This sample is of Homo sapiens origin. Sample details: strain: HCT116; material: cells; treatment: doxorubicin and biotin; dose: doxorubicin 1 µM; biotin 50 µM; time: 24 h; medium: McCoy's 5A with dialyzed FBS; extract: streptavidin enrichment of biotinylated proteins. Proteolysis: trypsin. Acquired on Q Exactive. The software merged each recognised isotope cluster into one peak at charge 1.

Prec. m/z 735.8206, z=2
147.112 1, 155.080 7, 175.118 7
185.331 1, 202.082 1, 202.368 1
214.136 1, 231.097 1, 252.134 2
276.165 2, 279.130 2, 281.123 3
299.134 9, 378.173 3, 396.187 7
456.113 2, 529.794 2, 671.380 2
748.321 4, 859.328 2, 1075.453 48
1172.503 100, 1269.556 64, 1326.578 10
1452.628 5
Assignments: {"175.118": "y1+ +R", "1075.453": "y9+", "1172.503": "y10+ +P", "1269.556": "y11+ +P", "1326.578": "y12+ +G", "202.082": "b3+ +GSG", "299.134": "b4+ +P", "396.187": "b5+ +P", "281.123": "b4-H2O+", "378.173": "b5-H2O+", "155.080": "int GP", "231.097": "int TE", "252.134": "int GPP"}
Ranked matches:
  GSGPPPTEEEEGER [90%]
Modified residues: none
Calculated mass: 1469.6270 Da
Precursor mass error: -0.3 ppm
Share of listed intensity explained: 91%
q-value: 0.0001
Source protein: Zinc finger CCCH domain-containing protein 4 (ZC3H4, Q9UPT8)
Location: 917-930
Taxon: Homo sapiens